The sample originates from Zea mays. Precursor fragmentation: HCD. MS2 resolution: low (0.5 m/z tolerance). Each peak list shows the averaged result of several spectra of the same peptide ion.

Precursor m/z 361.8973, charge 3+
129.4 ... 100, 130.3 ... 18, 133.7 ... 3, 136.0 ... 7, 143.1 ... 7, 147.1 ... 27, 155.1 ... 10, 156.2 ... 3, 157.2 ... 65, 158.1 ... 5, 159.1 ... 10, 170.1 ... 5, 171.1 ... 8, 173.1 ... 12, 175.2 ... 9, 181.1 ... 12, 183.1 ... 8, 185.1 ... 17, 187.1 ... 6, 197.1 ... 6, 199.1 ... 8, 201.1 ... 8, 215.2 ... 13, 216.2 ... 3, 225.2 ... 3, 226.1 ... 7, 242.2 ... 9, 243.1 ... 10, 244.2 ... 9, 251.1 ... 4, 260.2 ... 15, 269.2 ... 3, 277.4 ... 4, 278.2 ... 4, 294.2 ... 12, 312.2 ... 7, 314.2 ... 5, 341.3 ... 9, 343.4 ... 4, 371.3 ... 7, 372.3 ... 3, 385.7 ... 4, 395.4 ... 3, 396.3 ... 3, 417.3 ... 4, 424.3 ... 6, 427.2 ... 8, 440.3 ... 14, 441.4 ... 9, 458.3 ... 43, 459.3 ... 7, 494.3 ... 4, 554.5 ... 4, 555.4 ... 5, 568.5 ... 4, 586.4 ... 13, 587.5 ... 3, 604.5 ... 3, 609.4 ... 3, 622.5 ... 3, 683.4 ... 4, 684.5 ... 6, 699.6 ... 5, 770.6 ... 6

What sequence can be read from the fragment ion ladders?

The 3+ precursor ion, m/z 361.8973, has neutral mass 1082.670 Da.

The y ions, taken from the C-terminus, build up from water plus a proton (19.018):
y1 147.1: +128.1 = K/Q
y2 260.2: +113.1 = L/I
y4 458.3: +198.1 = possibly P + T, or V + V
y5 586.4: +128.1 = K/Q
y6 699.6: +113.2 = L/I
y7 770.6: +71.0 = A
The gap from the last y ion to the whole peptide (MH+) is 313.1, which corresponds to a stretch of undetermined residues

Series: b; read from: N-terminus; start: a proton (1.007):
b2 185.1: +184.1 = possibly A + L/I, or P + S
b3 314.2: +129.1 = E

Result: <gap 184.1>EAL(K/Q)<gap 198.1>L(K/Q), incomplete where a mass is shown. L = Leu or Ile.

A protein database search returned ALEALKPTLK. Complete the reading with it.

AL weighs 184.121, for the gap of 184.1.
PT weighs 198.100, for the gap of 198.1.
Total: 1082.670 Da calculated, 1082.670 Da from the precursor.

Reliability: high
Marked peaks: 157.2: a(2) | 458.3: y(4) | 147.1: y(1) | 185.1: b(2) | 260.2: y(2) | 440.3: y(4)-H2O | 586.4: y(5) | 294.2: y(5)++ | 181.1: y(3)++ | 243.1: y(2)-NH3 | 242.2: y(2)-H2O | 341.3: y(6)-H2O++ | 459.3: y(4) M+1 | 770.6: y(7) | 314.2: b(3) | 699.6: y(6) | 587.5: y(5) M+1